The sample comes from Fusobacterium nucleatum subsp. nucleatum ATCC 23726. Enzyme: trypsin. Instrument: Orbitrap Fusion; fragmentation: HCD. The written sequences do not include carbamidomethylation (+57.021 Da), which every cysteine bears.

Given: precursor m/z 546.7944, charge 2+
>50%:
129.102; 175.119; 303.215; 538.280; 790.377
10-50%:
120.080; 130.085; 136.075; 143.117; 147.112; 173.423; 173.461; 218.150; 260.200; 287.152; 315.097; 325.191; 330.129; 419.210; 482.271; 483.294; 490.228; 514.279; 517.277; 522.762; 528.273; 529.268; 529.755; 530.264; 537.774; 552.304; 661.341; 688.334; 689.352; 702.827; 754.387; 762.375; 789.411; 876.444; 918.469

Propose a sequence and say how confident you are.
FRDELEKR
Estimated probability: 95%

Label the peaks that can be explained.
y1+ (175.119), y2+ (303.215), y6+ (789.411), b3+ (419.210), b5+ (661.341), b6+ (790.377), b7+ (918.469), b2-NH3+ (287.152), a6+ (762.375), prec-NH3++ (538.280), F immonium (120.080)

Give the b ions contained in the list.
b3, b5, b6 and b7.

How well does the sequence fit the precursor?
With a calculated m/z of 546.7935, the error comes to +1.7 ppm.

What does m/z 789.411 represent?
Peak m/z 789.411 -> y6+: the last 6 residues (DELEKR), charge 1+.